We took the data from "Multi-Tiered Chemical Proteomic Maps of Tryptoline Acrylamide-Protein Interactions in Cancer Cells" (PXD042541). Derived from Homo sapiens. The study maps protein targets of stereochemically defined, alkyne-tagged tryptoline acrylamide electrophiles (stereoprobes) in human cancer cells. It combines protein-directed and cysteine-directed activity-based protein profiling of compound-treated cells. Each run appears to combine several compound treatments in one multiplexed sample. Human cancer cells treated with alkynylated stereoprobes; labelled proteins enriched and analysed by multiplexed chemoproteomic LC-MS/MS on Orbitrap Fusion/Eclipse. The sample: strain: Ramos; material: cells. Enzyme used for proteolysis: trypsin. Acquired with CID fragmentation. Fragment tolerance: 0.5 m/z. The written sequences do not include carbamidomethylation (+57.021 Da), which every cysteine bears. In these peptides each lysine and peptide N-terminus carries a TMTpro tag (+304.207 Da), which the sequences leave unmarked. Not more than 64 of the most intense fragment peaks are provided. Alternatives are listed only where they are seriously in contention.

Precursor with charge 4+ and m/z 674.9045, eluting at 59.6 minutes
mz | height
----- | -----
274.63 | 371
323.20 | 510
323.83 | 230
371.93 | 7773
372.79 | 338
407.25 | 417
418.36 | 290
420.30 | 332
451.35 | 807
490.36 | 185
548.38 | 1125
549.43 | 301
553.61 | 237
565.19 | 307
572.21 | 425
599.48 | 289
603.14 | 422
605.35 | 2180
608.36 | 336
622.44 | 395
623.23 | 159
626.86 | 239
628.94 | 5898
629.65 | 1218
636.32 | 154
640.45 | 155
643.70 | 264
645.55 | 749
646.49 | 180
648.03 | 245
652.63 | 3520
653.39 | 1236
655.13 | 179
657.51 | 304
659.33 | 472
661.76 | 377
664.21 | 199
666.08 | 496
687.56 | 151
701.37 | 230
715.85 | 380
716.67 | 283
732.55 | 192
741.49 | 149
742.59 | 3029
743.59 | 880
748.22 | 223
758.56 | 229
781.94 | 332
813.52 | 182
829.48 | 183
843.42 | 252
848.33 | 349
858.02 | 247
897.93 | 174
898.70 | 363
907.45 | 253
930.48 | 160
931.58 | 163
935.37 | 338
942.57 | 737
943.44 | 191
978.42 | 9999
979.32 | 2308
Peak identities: {"371.93": "y4(2+)", "418.36": "b1", "451.35": "y1", "548.38": "y2", "549.43": "y2 isotope", "645.55": "y3", "646.49": "y3 isotope", "742.59": "y4", "743.59": "y4 isotope", "942.57": "b13(2+)", "978.42": "b14(2+)"}
Proposed sequence: LKPEGAPEPEGVAAPPPK (almost certain, 99%)
PTMs: only the fixed ones; Formula: C105[13C]21H205N23[15N]6O34; Monoisotopic mass: 2695.5730 Da; Precursor mass error: +5.9 ppm; Bonds covered: 6 of 17; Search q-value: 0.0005; Measured neutral mass: 2695.589 Da; Order taken from the database: K2-A13